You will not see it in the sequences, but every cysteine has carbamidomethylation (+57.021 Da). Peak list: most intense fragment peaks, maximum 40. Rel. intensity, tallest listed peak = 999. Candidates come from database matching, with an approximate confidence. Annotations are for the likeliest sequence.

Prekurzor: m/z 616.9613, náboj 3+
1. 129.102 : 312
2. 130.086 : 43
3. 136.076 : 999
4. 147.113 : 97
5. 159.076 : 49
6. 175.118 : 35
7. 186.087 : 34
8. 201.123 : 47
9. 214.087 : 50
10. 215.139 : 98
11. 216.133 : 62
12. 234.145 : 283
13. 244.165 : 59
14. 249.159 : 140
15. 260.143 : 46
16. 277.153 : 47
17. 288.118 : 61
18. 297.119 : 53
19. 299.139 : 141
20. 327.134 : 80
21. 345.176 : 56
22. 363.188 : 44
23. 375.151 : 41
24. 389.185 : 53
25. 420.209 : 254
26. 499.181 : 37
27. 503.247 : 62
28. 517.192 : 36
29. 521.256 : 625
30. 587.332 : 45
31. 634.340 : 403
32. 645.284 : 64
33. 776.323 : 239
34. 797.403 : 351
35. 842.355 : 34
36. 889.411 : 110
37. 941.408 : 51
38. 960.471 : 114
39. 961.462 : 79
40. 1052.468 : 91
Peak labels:
147.113 → y1
234.145 → y2
363.188 → y3
420.209 → y4
521.256 → y5
634.340 → y6
797.403 → y7
960.471 → y8
260.143 → b2
389.185 → b3
776.323 → b7
889.411 → b8
1052.468 → b9
129.102 → y1-H2O
130.086 → y1-NH3
216.133 → y2-H2O
345.176 → y3-H2O
503.247 → y5-H2O
159.076 → int. TG
186.087 → int. GQ
215.139 → int. IT
249.159 → int. IY-CO
277.153 → int. IY
288.118 → int. TGE
299.139 → int. YY-CO
327.134 → int. YY
375.151 → int. TGES
136.076 → imm. Y
Possible peptides:
* MKEGQSDIYYITGESK | 0.99
Modified residues: none | Theoretical neutral mass: 1847.8611 Da | Precursor error: +0.5 ppm | Matched intensity: 89% | Neutral mass: 1847.862 Da | Order not shown by the fragments: M1-K2, G4-D7

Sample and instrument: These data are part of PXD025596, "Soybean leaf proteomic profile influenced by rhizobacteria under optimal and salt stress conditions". Taxon: Glycine max. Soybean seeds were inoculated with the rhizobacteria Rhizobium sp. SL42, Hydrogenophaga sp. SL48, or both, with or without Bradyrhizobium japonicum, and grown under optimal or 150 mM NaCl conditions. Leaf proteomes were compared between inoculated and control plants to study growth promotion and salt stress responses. Sample details: material: leaf; setting: growth chamber, vermiculite; time: 28 days after planting. Protein cleavage by trypsin. Measured on Q Exactive HF.